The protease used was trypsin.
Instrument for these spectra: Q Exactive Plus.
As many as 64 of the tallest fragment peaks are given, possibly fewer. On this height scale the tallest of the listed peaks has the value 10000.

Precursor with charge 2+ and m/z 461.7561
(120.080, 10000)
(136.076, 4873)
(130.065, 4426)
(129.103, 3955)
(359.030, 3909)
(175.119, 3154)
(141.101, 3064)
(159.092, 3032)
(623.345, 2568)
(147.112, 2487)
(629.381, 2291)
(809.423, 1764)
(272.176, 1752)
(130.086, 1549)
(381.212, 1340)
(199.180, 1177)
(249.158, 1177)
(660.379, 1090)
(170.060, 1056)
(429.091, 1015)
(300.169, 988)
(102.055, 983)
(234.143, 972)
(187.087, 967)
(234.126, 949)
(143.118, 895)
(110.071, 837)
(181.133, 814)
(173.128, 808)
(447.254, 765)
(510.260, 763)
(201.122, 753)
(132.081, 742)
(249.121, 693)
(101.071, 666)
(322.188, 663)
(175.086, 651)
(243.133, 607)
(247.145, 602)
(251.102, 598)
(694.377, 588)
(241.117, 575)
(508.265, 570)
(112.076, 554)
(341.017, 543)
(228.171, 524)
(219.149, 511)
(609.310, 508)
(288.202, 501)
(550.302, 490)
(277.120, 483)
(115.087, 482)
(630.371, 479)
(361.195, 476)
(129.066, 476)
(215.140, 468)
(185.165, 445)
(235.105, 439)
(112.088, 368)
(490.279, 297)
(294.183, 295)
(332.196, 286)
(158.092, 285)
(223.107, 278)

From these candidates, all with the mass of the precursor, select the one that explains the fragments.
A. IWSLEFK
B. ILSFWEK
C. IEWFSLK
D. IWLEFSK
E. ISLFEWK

D.

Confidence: 99%
Ion assignments: 102.055 is imm(E); 120.080 is imm(F); 129.103 is y1-H2O; 130.086 is y1-NH3; 147.112 is y1; 159.092 is imm(W); 234.143 is y2; 272.176 is a2; 300.169 is b2; 381.212 is y3; 510.260 is y4; 623.345 is y5; 809.423 is y6